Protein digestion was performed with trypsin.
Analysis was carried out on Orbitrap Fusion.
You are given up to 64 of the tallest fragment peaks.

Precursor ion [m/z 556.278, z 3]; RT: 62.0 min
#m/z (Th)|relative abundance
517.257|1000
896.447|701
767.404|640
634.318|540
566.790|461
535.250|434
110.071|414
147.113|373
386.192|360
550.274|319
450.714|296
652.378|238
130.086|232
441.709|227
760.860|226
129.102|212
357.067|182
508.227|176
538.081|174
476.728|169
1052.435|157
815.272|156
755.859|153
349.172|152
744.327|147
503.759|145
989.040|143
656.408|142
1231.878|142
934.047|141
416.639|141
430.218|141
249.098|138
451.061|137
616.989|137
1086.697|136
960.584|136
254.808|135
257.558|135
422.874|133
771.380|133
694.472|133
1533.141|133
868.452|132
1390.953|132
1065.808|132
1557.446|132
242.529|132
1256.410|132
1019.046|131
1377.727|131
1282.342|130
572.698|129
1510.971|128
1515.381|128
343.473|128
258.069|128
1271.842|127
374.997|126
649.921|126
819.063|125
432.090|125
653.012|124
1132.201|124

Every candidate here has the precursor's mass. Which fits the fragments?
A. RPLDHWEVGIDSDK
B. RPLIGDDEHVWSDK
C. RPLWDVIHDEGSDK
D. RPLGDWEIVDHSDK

It is B, RPLIGDDEHVWSDK. A count of matched b and y ions gives 5 for A, 15 for B, 6 for C and 4 for D.

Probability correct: 0.99
Annotated peaks:
Imm-H	110.071
y1-18	129.102
y1-17	130.086
y1	147.113
y3	349.172
y6(2+)	386.192
y7-18(2+)	441.709
y7(2+)	450.714
y8(2+)	508.227
b9(2+)	517.257
y4	535.250
precursor-18(3+)	550.274
b10(2+)	566.790
y5	634.318
b6	652.378
y13(2+)	755.859
b13(2+)	760.860
b7	767.404
y6	771.380
a8	868.452
b8	896.447